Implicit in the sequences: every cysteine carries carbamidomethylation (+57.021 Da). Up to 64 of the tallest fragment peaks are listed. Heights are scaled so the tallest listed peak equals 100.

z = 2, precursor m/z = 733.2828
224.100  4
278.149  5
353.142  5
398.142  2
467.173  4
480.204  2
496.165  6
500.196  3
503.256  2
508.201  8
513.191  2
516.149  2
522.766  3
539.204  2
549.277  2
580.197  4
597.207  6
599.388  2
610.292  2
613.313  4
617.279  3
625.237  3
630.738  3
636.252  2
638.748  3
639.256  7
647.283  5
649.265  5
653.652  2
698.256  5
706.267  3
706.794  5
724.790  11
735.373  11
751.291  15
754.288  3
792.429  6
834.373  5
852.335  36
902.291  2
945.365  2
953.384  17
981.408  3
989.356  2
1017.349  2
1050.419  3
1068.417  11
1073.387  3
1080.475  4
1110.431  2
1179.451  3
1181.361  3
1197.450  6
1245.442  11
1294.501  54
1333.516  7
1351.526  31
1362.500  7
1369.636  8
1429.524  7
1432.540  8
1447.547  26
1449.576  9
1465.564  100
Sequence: NGPEDTTQDDDMK - 0.99
Molecular formula: C56H88N16O28S | Theoretical neutral mass: 1464.5675 Da | Error: -11.2 ppm | Share of listed intensity explained: 59% | Precursor neutral mass: 1464.551 Da | Peptide ends: one end was not made by the enzyme
Assignments: 278.149 = y(2) | 508.201 = y(4) | 751.291 = y(6) | 852.335 = y(7) | 953.384 = y(8) | 1068.417 = y(9) | 1197.450 = y(10) | 1294.501 = y(11) | 1351.526 = y(12) | 513.191 = b(5) | 1073.387 = b(10) | 1179.451 = y(10)-H2O | 638.748 = y(11)-H2O^2 | 1333.516 = y(12)-H2O | 496.165 = b(5)-NH3 | 597.207 = b(6)-NH3 | 698.256 = b(7)-NH3 | 1465.564 = parent

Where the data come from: Enzyme: trypsin. Spectra were acquired on timsTOF Pro.